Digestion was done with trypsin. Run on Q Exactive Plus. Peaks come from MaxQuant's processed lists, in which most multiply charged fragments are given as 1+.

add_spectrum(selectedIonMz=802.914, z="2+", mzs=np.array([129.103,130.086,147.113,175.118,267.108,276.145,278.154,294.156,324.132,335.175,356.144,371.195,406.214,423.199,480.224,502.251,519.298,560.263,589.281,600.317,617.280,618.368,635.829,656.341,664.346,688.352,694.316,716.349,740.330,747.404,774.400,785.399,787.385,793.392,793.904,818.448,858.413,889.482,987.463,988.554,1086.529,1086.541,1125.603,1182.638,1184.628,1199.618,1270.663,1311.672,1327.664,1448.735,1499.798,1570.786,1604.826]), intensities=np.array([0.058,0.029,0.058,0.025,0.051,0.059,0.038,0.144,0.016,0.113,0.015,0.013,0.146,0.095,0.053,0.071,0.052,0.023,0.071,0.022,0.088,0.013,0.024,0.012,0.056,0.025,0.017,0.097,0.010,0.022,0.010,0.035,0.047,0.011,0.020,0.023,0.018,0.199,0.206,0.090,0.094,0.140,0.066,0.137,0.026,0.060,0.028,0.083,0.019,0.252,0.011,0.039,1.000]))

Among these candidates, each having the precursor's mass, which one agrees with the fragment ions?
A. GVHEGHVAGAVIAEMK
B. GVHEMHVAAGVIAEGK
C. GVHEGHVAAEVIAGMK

C, GVHEGHVAAEVIAGMK. Matches among the b and y ions: 19 for A, 8 for B and 31 for C.

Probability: 99%
Ion assignments:
147.113	y1 +K
278.154	y2 +M
335.175	y3 +G
406.214	y4 +A
519.298	y5 +I
618.368	y6 +V
747.404	y7 +E
818.448	y8 +A
889.482	y9 +A
988.554	y10 +V
1125.603	y11 +H
1182.638	y12 +G
1311.672	y13 +E
656.341	y13^2+
1448.735	y14 +H
774.400	y15^2+ +V
294.156	b3 +GVH
423.199	b4 +E
480.224	b5 +G
617.280	b6 +H
716.349	b7 +V
787.385	b8 +A
858.413	b9 +A
987.463	b10 +E
1086.529	b11 +V
1199.618	b12 +I
600.317	b12^2+
1270.663	b13 +A
635.829	b13^2+
1327.664	b14 +G
664.346	b14^2+
130.086	y1-17
276.145	b3-18
129.103	a2
589.281	a6
688.352	a7
793.904	precursor-18^2+
1604.826	precursor
267.108	int. HE
324.132	int. HEG
371.195	int. VAAE